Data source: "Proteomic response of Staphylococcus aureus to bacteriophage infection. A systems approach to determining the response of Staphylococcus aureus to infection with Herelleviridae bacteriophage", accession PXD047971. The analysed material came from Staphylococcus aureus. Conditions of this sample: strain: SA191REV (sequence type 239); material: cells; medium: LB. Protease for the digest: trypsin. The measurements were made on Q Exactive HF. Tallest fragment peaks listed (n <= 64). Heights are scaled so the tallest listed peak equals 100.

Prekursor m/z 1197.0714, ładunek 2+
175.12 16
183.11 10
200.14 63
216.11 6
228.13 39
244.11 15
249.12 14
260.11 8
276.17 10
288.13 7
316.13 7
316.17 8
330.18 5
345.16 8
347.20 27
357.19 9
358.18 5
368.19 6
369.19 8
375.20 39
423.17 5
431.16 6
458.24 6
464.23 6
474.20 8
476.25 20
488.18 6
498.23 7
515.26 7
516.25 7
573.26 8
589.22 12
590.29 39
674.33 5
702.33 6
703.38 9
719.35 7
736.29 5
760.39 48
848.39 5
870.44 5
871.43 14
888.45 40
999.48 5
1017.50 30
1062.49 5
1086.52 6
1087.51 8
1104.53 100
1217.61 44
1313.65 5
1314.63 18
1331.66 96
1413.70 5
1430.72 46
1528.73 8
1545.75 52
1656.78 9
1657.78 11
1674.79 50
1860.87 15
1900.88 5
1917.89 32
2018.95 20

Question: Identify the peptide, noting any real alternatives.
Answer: NLFTGWEDVNLSEQGINEATR
ID confidence: 0.99

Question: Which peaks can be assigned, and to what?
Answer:
- 1104.53: y(10)
- 1331.66: y(12)
- 200.14: a(2)
- 1545.75: y(14)
- 1674.79: y(15)
- 760.39: y(7)
- 1430.72: y(13)
- 1217.61: y(11)
- 888.45: y(8)
- 228.13: b(2)
- 590.29: y(5)
- 375.20: b(3)
- 1917.89: b(17)
- 1017.50: y(9)
- 347.20: y(3)
- 2018.95: y(18)
- 476.25: b(4)
- 1314.63: y(12)-NH3
- 175.12: y(1)
- 1860.87: y(16)
- 244.11: int GW
- 249.12: int FT
- 871.43: y(8)-NH3
- 1657.78: y(15)-NH3
- 276.17: y(2)
- 357.19: b(3)-H2O
- 1656.78: y(15)-H2O
- 703.38: y(6)
- 1087.51: y(10)-NH3
- 1528.73: y(14)-NH3
- 573.26: y(5)-NH3
- 345.16: int TGW
- 474.20: int TGWE
- 288.13: int WE-CO
- 719.35: b(6)
- 316.13: int WE
- 515.26: b(5)-H2O
- 431.16: int WED
- 702.33: b(6)-NH3
- 458.24: b(4)-H2O
- 488.18: int GWED
- 1086.52: y(10)-H2O
- 216.11: int GW-CO
- 1062.49: b(9)
- 1900.88: b(17)-NH3
- 870.44: y(8)-H2O
- 358.18: b(3)-NH3
- 1413.70: y(13)-NH3
- 999.48: y(9)-H2O
- 1313.65: y(12)-H2O
- 848.39: b(7)
- 330.18: y(3)-NH3

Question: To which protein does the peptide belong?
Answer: 2,3-bisphosphoglycerate-dependent phosphoglycerate mutase (gpmA, P65708), residues 18 to 38.

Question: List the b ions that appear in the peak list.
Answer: b2, b3, b4, b6, b7, b9 and b17.

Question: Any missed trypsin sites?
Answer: None.

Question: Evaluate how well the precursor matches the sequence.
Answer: Since the calculated m/z is 1197.0720, the error works out to -0.5 ppm.